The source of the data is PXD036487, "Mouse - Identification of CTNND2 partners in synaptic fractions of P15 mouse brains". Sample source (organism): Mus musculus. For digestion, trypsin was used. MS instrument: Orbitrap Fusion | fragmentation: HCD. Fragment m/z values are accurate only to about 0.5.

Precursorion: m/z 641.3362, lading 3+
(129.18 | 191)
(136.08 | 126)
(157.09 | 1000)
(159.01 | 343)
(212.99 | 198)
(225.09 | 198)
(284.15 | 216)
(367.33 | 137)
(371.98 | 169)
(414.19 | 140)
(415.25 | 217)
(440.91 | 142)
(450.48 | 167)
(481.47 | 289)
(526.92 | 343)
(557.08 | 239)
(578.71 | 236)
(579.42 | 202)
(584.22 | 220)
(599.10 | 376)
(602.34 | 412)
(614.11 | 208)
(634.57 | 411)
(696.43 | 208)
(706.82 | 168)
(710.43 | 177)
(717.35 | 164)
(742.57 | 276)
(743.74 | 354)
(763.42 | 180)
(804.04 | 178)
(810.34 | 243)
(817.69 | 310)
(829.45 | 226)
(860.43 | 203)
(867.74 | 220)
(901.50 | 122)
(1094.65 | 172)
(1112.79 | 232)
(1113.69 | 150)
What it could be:
- SHSSPSLNPDASPVTAKVK | 0.90
Modifications: none
Formula: C82H136N24O29
Monoisotopic mass: 1920.9905 Da
Precursor mass error: -1.9 ppm
Backbone bonds with an ion: 5 of 18
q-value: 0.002
From protein: PH and SEC7 domain-containing protein 3 (Psd3, Q2PFD7)
Location: 998-1016
Taxon: Mus musculus
Order taken from the database: S1-H2, S3-L7, P9-A11, P13-K19
Matched peaks:
742.57 → y7
810.34 → b8
557.08 → y11(2+)
1112.79 → y11
829.45 → y8
415.25 → y8(2+)
284.15 → a3
614.11 → y12(2+)
696.43 → b7
225.09 → b2
129.18 → y1-H2O
371.98 → y7(2+) or y11(3+)
1113.69 → y11+i